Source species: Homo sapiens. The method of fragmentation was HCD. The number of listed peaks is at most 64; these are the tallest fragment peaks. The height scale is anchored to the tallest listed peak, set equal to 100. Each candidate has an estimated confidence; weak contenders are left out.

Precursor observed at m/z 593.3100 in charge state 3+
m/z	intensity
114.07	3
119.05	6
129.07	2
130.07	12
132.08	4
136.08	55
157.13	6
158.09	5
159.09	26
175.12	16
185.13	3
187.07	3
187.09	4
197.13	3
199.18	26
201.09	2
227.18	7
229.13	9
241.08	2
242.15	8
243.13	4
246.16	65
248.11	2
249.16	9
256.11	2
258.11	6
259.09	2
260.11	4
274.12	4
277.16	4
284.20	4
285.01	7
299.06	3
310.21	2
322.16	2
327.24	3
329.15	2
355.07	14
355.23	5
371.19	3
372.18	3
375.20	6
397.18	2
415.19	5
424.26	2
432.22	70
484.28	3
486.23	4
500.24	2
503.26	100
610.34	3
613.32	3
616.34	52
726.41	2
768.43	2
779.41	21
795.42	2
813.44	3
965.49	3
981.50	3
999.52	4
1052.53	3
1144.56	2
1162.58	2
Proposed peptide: LIGALEESWYLAGEAR, confident, 99%
Mods: none
Formula: C81H124N20O25
Precursor error: +2.0 ppm
Share of listed intensity explained: 87%
Backbone bonds with an ion: 12 of 15
Source protein: Phenylethanolamine N-methyltransferase (PNMT, P11086)
Location: 213-228
Residues whose order the peaks leave open: L5-E7
Fragment ions:
mz,ion
129.07,int(GA)
136.08,immonium Y
157.13,int(AL-CO)
158.09,y(1)-NH3
159.09,immonium W
175.12,y(1)
185.13,int(AL)
187.07,int(GE)
199.18,a(2)
201.09,int(EA)
227.18,b(2)
229.13,y(2)-NH3
241.08,int(EE-H2O)
242.15,int(IGA)
243.13,int(LE)
246.16,y(2)
249.16,int(YL-CO)
256.11,int(SW-H2O)
258.11,int(AGE)
259.09,int(EE)
274.12,int(SW)
277.16,int(YL)
284.20,b(3)
327.24,a(4)
329.15,int(AGEA)
355.23,b(4)
371.19,int(GALE)
372.18,int(LEE)
375.20,y(3)
415.19,y(4)-NH3
432.22,y(4)
486.23,y(5)-NH3
503.26,y(5)
616.34,y(6)
726.41,b(7)
779.41,y(7)
795.42,b(8)-H2O
813.44,b(8)
965.49,y(8)
981.50,b(9)-H2O
999.52,b(9)
1144.56,b(10)-H2O
1162.58,b(10)